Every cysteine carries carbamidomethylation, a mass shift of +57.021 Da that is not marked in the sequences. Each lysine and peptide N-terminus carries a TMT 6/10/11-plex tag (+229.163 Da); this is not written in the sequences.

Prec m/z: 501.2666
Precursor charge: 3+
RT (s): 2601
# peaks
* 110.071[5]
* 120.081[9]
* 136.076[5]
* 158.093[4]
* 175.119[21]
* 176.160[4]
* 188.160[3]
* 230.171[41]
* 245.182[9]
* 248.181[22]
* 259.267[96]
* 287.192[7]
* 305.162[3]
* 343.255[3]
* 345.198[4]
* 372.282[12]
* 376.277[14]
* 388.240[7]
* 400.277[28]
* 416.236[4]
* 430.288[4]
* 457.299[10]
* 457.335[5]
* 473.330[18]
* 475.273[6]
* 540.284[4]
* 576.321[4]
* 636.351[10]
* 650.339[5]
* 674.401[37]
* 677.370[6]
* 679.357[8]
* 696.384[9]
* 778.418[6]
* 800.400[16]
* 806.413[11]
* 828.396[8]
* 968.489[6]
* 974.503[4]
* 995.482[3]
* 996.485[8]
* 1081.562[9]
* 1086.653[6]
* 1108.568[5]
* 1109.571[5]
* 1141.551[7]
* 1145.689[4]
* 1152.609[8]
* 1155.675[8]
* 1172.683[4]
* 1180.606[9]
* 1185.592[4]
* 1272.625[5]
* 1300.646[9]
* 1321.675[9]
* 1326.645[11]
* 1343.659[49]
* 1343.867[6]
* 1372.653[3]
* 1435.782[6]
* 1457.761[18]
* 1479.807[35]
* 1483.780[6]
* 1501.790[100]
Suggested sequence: SGTTTEPAIAFR + a sodium ion in place of a proton (+21.982 Da) (site open), 0.90
From protein: Glucose-6-phosphate isomerase (pgi, P80860)
Protein's organism: Bacillus subtilis
Measured neutral mass: 1500.778 Da
Interpreted peaks: 120.081 Imm-F; 158.093 y1-NH3; 175.119 y1; 230.171 whole tag; 305.162 y2-NH3; 475.273 b3; 576.321 b4; 674.401 y6; 677.370 b5; 800.400 a6; 828.396 b6; 968.489 a8; 996.485 b8; 1109.571 b9; 1152.609 a10; 1180.606 b10; 1185.592 y11; 1501.790 prec

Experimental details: Species sampled: Bacillus subtilis PY79. Experimental condition: strain: PY79; material: mature spores; extract: high pH reversed-phase peptide fraction; fraction: 4. Digestion was done with trypsin. Data were collected on Orbitrap Fusion.